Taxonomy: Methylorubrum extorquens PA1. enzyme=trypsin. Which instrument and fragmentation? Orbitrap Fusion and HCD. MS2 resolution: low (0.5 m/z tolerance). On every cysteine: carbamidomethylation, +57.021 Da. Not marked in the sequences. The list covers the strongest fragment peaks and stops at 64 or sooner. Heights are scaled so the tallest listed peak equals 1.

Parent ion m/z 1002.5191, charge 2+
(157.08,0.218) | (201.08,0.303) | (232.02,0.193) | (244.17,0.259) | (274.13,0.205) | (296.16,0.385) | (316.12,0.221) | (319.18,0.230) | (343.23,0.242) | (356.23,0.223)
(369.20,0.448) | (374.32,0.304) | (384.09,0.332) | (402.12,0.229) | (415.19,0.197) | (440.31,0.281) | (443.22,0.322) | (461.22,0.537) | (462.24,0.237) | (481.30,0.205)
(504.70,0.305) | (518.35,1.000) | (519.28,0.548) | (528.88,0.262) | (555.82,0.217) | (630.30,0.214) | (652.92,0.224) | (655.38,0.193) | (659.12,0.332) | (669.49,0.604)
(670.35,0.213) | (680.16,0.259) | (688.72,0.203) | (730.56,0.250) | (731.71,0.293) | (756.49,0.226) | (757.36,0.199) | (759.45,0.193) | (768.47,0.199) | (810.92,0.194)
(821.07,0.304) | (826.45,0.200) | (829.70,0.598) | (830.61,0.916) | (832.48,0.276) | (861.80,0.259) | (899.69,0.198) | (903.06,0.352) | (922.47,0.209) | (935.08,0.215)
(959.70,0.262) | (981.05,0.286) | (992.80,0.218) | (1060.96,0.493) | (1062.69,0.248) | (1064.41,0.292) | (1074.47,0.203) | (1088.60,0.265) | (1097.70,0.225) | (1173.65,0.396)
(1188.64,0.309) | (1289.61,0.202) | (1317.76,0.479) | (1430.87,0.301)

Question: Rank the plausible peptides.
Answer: LSLEMIETQEAANLAATAK - 0.99

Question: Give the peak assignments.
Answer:
y3 319.18
y5 461.22
y8 759.45
y9 830.61
y10 959.70
y12 1188.64
y13 1317.76
y14 1430.87
b2 201.08
b4 443.22
b3-18 296.16
b6-18 669.49
b8-18 899.69
a4 415.19
b6-18 iso1 670.35

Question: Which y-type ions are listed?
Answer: y3, y5, y8, y9, y10, y12, y13 and y14.

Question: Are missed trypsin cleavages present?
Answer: None.

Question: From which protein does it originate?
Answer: Efflux RND transporter periplasmic adaptor subunit (KEC54_22110, A0AAX3WEE2), residues 102 to 120 (not unique: other genes encoding it, 1).

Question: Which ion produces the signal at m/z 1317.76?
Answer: That peak, m/z 1317.76, is y13: the last 13 residues (ETQEAANLAATAK), charge 1+.